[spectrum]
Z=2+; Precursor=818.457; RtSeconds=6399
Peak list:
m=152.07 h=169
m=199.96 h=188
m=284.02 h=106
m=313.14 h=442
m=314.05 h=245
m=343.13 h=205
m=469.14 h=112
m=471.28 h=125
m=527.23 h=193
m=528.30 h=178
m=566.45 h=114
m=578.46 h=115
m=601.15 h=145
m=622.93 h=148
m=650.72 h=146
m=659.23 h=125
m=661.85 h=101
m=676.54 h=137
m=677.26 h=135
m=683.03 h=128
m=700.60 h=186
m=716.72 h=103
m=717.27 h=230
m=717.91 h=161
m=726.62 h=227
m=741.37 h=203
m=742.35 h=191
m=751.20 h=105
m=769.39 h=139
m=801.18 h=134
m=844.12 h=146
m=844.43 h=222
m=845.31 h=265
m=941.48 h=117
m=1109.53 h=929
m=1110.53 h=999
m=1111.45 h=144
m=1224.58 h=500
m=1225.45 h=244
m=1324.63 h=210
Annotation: b3 = 313.14; y9^2+ = 471.28; b5 = 527.23; b7-H2O = 677.26; y14^2+ = 726.62; y7 = 741.37; y9 = 941.48; y11 = 1109.53; y12 = 1224.58; y12 iso1 = 1225.45
Assignment: LAQVDPASLPVIEGAR [probable]
Modifications: none
Formula: C72H122N20O23
Theoretical neutral mass: 1634.8992 Da
Intensity explained: 36%
Protein: 2-Keto-4-pentenoate hydratase/2-oxohepta-3-ene-1,7-dioic acid hydratase (H16_A0072, Q0KFJ7)
Residues: 46-61
Species: Cupriavidus necator
Neutral mass: 1634.899 Da

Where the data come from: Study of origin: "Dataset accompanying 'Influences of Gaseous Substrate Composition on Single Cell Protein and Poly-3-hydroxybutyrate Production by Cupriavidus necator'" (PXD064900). The origin of the sample is Cupriavidus necator H16. The sample: strain: H16 (ATCC 17699); material: cell pellet; medium: defined minimal medium DSM 55 modified. The peptides come from proteins digested with trypsin. Spectra were acquired on Orbitrap Fusion Lumos. MS2 resolution: low (0.5 m/z tolerance).